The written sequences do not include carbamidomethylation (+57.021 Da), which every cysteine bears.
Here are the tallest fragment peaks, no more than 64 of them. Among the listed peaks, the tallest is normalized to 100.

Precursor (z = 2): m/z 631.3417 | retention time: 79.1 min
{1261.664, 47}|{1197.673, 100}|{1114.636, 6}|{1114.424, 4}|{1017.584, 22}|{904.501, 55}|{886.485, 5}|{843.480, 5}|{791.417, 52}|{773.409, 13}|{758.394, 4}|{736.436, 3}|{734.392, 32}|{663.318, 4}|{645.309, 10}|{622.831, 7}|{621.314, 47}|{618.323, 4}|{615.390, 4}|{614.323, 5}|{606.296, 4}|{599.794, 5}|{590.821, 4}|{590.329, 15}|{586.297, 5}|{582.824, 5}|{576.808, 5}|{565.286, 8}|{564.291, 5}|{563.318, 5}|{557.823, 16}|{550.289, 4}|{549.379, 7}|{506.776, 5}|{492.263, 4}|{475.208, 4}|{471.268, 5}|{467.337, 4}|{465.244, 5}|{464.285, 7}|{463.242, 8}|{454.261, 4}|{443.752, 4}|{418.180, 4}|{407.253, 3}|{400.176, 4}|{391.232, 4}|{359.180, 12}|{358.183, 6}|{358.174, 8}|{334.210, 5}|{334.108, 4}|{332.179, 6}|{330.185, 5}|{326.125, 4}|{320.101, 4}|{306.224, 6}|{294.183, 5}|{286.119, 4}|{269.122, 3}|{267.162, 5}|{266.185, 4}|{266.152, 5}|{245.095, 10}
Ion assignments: 245.095 = b2 | 330.185 = a3 | 358.183 = b3 | 443.752 = y8-H2O²⁺ | 557.823 = y10²⁺ | 622.831 = prec-NH3²⁺ | 773.409 = y7-H2O | 791.417 = y7 | 886.485 = y8-H2O | 904.501 = y8 | 1017.584 = y9 | 1114.636 = y10 | 1261.664 = prec
Ranked matches:
- M(ox)PILTSLDLSR, 90%
Modified residues: oxidation on M1
Calculated monoisotopic mass: 1260.6748 Da
Precursor error: -4.7 ppm
Species: Bos taurus
Order not shown by the fragments: T5-R11

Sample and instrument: The sample is from Bos taurus. Recorded for this sample: material: pool of 4 embryos; time: 4-6 cell stage. For digestion, trypsin was used. The mass spectrometer used for acquisition was timsTOF.